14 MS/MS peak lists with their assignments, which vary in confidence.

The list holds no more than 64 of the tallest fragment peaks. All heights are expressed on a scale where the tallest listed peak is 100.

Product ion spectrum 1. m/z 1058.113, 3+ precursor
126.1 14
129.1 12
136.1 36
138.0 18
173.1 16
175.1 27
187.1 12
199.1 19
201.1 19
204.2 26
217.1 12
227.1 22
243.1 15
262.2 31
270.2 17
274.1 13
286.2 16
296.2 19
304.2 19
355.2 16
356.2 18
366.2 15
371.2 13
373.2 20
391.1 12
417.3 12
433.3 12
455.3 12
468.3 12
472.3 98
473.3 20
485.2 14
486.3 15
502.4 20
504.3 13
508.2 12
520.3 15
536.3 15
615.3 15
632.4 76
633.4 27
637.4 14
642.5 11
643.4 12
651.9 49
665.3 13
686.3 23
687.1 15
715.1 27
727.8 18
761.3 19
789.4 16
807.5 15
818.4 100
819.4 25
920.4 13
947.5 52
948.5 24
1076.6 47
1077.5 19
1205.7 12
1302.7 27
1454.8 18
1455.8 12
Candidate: ISSESFSSLGSDYLETS[Phospho]PEEEGEC[Carbamidomethyl]PLSR
Match probability: 55%
Could also be: ISSESFSS[Phospho]LGSDYLETSPEEEGEC[Carbamidomethyl]PLSR (15%); ISSESFS[Phospho]SLGSDYLETSPEEEGEC[Carbamidomethyl]PLSR (10%); ISSESFSSLGS[Phospho]DYLETSPEEEGEC[Carbamidomethyl]PLSR (5%)
The doubt is over which residue is modified.
Fragment annotation under the best match: imm. Y at 136.1; a2 at 173.1; y1 at 175.1; b2 at 201.1; y2 at 262.2; b3-H2O at 270.2; b4 at 417.3; y4-NH3 at 455.3; y4 at 472.3; y4+i at 473.3; b5-H2O at 486.3; b5 at 504.3; y5-NH3 at 615.3; y5 at 632.4; y5+i at 633.4; y11^2 at 651.9; y12-H3PO4^2 at 686.3; y6 at 761.3; y7 at 818.4; y7+i at 819.4; b9-H2O at 920.4; y8 at 947.5; y8+i at 948.5; y9 at 1076.6; y9+i at 1077.5; y10 at 1205.7; y11 at 1302.7

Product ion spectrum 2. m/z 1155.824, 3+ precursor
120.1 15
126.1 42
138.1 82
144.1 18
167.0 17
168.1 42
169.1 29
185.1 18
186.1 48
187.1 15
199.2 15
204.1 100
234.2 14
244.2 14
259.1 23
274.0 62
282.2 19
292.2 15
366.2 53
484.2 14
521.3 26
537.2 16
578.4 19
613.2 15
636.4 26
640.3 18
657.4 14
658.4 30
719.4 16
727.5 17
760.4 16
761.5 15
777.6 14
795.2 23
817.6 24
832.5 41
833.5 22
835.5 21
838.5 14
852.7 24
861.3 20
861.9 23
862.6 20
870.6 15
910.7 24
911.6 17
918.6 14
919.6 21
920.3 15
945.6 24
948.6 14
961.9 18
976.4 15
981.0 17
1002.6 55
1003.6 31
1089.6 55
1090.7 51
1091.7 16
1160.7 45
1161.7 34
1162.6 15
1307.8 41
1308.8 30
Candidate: unidentified

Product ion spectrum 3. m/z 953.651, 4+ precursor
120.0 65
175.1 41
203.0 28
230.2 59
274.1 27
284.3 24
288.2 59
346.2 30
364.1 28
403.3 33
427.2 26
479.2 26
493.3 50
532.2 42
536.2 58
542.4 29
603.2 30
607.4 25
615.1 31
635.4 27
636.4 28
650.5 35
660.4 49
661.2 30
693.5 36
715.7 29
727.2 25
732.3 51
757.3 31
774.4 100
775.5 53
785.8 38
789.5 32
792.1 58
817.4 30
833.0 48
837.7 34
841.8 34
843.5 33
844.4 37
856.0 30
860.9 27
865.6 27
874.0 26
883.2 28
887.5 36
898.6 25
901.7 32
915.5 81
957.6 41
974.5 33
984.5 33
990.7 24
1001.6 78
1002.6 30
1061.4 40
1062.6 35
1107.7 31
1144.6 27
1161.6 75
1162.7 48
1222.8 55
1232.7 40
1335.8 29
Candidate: TQEDEEEISTS[Phospho]PGVSEFVSDAFDAC[Carbamidomethyl]NLNQEDLR
Match probability: 55%
Could also be: TQEDEEEISTSPGVSEFVS[Phospho]DAFDAC[Carbamidomethyl]NLNQEDLR (15%); TQEDEEEISTSPGVS[Phospho]EFVSDAFDAC[Carbamidomethyl]NLNQEDLR (15%); TQEDEEEIS[Phospho]TSPGVSEFVSDAFDAC[Carbamidomethyl]NLNQEDLR (5%)
The doubt is over which residue is modified.
Fragment annotation under the best match: imm. F at 120.0; y1 at 175.1; b2 at 230.2; y2 at 288.2; y3 at 403.3; y4 at 532.2; b5 at 603.2; y5 at 660.4; b6 at 732.3; y6 at 774.4; y6+i at 775.5; b7-NH3 at 844.4; y7 at 887.5; b8 at 974.5; y8 at 1001.6; y8+i at 1002.6; b9 at 1061.4; y9-NH3 or b10-H2O at 1144.6; y9 at 1161.6; y9+i at 1162.7; y10 at 1232.7

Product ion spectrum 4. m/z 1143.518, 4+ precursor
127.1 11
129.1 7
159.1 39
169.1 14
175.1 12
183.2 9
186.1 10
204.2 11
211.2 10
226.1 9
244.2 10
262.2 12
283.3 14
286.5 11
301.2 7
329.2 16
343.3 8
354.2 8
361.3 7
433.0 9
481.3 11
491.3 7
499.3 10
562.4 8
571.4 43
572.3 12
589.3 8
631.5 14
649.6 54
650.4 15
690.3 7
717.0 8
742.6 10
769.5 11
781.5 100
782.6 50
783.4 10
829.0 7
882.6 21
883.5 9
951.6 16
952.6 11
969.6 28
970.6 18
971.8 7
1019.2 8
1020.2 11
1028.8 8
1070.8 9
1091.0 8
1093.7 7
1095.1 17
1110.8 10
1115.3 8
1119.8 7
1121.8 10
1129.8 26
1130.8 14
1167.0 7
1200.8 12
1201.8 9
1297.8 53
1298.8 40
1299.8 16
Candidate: no peptide assigned

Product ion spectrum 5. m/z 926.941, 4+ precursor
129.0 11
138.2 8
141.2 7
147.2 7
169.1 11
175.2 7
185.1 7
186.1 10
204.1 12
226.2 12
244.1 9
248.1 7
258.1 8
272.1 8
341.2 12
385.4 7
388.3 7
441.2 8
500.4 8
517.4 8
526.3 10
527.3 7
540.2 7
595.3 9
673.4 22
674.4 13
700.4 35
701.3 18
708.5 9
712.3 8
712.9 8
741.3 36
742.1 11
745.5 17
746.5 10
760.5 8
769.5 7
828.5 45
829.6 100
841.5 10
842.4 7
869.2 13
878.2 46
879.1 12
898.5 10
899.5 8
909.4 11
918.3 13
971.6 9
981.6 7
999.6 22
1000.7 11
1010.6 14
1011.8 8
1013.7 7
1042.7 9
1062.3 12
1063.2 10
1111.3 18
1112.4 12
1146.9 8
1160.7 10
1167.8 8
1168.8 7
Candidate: not identified

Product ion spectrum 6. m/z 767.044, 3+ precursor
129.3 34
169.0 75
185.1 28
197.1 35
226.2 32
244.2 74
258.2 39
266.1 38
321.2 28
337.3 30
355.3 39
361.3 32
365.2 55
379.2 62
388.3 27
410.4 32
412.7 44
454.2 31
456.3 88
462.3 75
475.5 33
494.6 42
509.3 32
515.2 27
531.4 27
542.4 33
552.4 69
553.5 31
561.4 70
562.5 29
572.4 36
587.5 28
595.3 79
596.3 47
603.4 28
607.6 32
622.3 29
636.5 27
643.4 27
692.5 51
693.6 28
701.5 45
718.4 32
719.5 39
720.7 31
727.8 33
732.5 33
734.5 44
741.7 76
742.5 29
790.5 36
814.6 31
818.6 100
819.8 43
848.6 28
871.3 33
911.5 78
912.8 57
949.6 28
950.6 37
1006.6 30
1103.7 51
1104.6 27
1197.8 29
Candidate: VPPAPVPC[Carbamidomethyl]PPPSPGPSAVPSS[Phospho]PK
Match probability: 80%
Could also be: VPPAPVPC[Carbamidomethyl]PPPSPGPSAVPS[Phospho]SPK (15%)
The doubt is over which residue is modified.
Fragment annotation under the best match: y1-H2O at 129.3; b2 at 197.1; y2 at 244.2; b4 at 365.2; b5 at 462.3; y11^2 at 552.4; b6 at 561.4; b6+i at 562.5; y5 at 595.3; p-H3PO4^3 at 734.5; y15^2 at 741.7; b8 at 818.6; y9 at 949.6; y10 at 1006.6; y11 at 1103.7; y11+i at 1104.6

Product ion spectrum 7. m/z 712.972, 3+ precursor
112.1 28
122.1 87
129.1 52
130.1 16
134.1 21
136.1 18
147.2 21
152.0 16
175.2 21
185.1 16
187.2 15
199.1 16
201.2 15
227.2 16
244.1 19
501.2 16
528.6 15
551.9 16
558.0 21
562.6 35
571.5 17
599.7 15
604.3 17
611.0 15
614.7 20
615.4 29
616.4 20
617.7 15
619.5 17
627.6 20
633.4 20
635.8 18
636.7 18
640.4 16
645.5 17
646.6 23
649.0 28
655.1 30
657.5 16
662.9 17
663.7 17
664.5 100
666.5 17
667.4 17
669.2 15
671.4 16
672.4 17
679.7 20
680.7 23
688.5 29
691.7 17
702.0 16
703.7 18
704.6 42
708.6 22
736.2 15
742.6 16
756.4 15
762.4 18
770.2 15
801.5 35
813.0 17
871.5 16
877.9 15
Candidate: not identified

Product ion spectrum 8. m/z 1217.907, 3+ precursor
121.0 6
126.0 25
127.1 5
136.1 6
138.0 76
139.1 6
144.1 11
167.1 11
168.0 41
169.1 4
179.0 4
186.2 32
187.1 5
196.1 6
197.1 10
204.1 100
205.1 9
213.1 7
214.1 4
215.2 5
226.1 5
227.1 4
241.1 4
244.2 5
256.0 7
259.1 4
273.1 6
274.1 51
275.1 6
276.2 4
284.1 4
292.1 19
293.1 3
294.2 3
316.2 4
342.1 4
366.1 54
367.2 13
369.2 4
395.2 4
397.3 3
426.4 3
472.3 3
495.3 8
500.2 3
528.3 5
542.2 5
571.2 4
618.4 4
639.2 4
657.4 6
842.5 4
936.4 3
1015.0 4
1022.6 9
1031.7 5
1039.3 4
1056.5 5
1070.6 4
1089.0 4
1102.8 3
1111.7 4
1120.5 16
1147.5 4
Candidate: unidentified

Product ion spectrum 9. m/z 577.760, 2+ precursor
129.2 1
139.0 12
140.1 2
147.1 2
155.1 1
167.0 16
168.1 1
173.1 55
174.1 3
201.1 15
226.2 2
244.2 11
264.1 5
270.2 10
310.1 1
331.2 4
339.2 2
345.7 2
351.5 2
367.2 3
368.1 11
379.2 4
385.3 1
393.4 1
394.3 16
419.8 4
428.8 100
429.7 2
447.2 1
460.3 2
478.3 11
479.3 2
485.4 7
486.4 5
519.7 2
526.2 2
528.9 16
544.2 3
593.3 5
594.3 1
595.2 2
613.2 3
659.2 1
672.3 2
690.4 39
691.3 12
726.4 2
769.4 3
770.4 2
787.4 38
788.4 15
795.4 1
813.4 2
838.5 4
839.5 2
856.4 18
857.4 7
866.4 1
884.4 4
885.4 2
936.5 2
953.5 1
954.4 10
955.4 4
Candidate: none found

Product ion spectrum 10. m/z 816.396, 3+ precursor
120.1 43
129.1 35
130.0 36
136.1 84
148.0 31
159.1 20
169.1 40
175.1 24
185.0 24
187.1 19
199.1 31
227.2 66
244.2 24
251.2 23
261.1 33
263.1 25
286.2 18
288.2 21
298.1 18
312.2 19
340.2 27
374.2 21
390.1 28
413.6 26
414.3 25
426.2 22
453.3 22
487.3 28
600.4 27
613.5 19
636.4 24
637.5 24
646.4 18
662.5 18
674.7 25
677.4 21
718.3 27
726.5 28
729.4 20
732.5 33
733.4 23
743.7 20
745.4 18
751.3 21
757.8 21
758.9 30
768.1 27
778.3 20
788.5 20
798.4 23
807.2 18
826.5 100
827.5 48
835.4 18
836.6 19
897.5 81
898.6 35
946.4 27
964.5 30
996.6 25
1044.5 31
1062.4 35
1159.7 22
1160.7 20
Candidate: KT[Phospho]WTFC[Carbamidomethyl]GTPEYVAPEIILNK
Match probability: 45%
Could also be: KTWT[Phospho]FC[Carbamidomethyl]GTPEYVAPEIILNK (35%); KTWTFC[Carbamidomethyl]GT[Phospho]PEYVAPEIILNK (15%)
The doubt is over which residue is modified.
Fragment annotation under the best match: imm. F at 120.1; y1-H2O at 129.1; y1-NH3 at 130.0; imm. Y at 136.1; imm. W at 159.1; y4^2 or y2-NH3 at 244.2; y2 at 261.1; y3 at 374.2; y4 at 487.3; y5 at 600.4; b5-H3PO4 at 646.4; b11-H3PO4^2 at 677.4; b11^2 at 726.5; y6 at 729.4; y7 at 826.5; y7+i at 827.5; y8 at 897.5; y8+i at 898.6; b8-H3PO4 at 964.5; y9 at 996.6; b8 at 1062.4; y10 at 1159.7; y10+i at 1160.7

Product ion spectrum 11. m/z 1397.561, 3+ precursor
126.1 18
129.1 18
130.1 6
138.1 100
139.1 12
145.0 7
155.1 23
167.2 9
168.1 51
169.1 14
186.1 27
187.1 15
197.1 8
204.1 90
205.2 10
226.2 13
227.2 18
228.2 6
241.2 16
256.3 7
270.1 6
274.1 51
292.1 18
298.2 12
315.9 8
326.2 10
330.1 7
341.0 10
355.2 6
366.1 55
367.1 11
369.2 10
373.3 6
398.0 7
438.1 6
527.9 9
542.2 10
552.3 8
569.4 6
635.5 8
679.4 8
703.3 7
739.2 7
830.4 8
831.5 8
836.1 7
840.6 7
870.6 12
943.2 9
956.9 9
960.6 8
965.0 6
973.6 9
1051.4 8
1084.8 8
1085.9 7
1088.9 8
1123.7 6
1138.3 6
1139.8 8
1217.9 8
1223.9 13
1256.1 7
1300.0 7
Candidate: unassigned

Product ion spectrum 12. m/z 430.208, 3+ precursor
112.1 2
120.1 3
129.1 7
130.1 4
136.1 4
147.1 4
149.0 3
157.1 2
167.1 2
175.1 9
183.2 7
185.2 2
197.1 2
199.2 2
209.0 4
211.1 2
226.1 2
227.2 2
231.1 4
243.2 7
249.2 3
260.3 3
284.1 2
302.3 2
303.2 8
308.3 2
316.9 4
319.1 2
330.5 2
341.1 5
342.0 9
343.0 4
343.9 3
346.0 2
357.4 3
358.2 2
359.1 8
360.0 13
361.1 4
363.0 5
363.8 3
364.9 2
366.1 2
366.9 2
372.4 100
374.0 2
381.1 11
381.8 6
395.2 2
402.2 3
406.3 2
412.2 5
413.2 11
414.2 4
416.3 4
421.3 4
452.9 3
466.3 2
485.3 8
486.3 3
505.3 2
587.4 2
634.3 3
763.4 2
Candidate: C[Carbamidomethyl]KLTTSKS[Phospho]QR
Match probability: 65%
Could also be: C[Carbamidomethyl]KLTTS[Phospho]KSQR (20%); C[Carbamidomethyl]KLT[Phospho]TSKSQR (5%)
The doubt is over which residue is modified.
Fragment annotation under the best match: y1 at 175.1; y2 at 303.2; b9^3 at 372.4; b3 at 402.2

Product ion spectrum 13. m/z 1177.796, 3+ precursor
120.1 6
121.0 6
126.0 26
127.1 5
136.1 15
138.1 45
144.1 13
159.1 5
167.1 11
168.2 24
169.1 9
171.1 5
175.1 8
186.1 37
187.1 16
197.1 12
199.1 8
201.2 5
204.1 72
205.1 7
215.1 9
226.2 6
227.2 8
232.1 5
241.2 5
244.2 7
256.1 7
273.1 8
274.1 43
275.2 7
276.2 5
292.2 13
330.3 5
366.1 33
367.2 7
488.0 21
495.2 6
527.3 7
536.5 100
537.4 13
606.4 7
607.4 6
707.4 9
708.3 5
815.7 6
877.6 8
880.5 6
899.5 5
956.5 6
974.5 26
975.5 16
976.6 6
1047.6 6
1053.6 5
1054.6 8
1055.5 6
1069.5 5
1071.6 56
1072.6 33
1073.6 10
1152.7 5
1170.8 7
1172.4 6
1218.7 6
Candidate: no reliable match

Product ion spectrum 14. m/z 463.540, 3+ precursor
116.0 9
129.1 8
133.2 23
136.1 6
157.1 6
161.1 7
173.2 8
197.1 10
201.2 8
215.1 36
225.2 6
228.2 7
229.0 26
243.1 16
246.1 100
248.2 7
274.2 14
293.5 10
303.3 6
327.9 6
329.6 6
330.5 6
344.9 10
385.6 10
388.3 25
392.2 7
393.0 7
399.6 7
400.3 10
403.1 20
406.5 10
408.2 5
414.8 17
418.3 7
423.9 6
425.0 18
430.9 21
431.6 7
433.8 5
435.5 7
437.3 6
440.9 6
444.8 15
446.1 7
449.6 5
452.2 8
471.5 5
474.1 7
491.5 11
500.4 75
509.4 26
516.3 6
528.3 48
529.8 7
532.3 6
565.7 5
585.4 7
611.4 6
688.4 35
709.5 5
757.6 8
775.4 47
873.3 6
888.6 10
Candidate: C[Carbamidomethyl]IELSC[Carbamidomethyl]GS[Phospho]VRK
Match probability: 99%
Cleavages seen: 4 of 10
Order taken from the database: C1-I2, S5-V9, R10-K11
Fragment annotation: y1-H2O at 129.1; a1 at 133.2; a2 at 246.1; b2 at 274.2; y2 at 303.3; y6-H3PO4^2 at 344.9; y7-H3PO4^2 at 388.3; b3 at 403.1; p-H3PO4^3 at 430.9; y7^2 at 437.3; y8-H3PO4^2 at 444.8; y9-H3PO4^2 at 509.4; b4 at 516.3; y5-H3PO4 at 528.3; y6-H3PO4 at 688.4; y7-H3PO4 at 775.4; y7 at 873.3; y8-H3PO4 at 888.6

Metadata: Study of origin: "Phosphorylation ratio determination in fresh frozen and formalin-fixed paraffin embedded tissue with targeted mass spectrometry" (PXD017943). The sample material stems from Homo sapiens. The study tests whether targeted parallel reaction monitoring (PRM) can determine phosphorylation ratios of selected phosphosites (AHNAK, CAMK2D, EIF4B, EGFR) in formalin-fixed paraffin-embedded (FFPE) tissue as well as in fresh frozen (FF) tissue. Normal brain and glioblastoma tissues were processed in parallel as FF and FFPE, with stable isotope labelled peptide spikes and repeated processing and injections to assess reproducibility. Measured on Orbitrap Fusion Lumos. Fragments were measured at unit resolution, so match them within 0.5 m/z.